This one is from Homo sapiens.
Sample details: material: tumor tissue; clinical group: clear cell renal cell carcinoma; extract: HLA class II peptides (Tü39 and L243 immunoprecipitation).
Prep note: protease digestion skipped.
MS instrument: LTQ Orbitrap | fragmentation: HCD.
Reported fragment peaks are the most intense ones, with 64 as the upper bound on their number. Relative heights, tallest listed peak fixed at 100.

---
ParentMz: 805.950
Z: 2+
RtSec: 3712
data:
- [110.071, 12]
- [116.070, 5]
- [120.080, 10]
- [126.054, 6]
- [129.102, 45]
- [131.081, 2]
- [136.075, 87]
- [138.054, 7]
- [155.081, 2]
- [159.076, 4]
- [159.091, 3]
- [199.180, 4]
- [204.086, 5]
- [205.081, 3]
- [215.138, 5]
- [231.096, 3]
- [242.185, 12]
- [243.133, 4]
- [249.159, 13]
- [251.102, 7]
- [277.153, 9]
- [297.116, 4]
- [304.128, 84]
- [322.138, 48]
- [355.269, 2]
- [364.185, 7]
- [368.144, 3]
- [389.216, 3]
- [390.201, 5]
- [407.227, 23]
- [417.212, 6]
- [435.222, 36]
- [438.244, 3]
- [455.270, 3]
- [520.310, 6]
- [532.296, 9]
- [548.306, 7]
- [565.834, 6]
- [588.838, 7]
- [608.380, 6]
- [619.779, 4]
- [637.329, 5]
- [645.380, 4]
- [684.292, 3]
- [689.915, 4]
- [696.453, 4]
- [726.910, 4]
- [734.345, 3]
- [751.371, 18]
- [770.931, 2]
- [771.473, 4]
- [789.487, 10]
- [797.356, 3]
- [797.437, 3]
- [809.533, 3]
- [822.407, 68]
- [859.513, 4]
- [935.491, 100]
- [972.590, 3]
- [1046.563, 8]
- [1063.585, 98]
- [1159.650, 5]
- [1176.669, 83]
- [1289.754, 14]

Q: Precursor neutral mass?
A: It is 1609.885 Da, since (m/z − 1.00728) × 2 gives that value.

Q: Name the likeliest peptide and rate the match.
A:
1) ASYILKLANRLYGE, probability 99%

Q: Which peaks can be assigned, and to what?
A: y8 (935.49), y9 (1063.59), immonium Y (136.08), b3-H2O (304.13), y10 (1176.67), y7 (822.41), b3 (322.14), b4 (435.22), a4 (407.23), y6 (751.37), y11 (1289.75), int YI-CO (249.16), int LK (242.19), b7 (789.49), y9(2+) (532.30), int YI (277.15), y9-NH3 (1046.56), b5 (548.31), y10(2+) (588.84), int SYI (364.19), int SY (251.10), a5 (520.31), b4-H2O (417.21), b10(2+) (565.83), y10-NH3 (1159.65), y5 (637.33), y12(2+) (726.91), y11(2+) (645.38), b2 (159.08), b7-H2O (771.47), y6-NH3 (734.35), int LANR (455.27), precursor-NH3(2+) (797.44), y3 (368.14), y2 (205.08), int ILK (355.27), a2 (131.08)

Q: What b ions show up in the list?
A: b2, b3, b4, b5, b7 and b10.

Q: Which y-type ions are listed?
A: y2, y3, y5, y6, y7, y8, y9, y10, y11 and y12.

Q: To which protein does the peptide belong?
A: Leukocyte elastase inhibitor (SERPINB1, P30740), residues 82 to 95.

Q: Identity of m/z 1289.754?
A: mz=1289.754; ion=y11; description=the last 11 residues (ILKLANRLYGE), charge 1+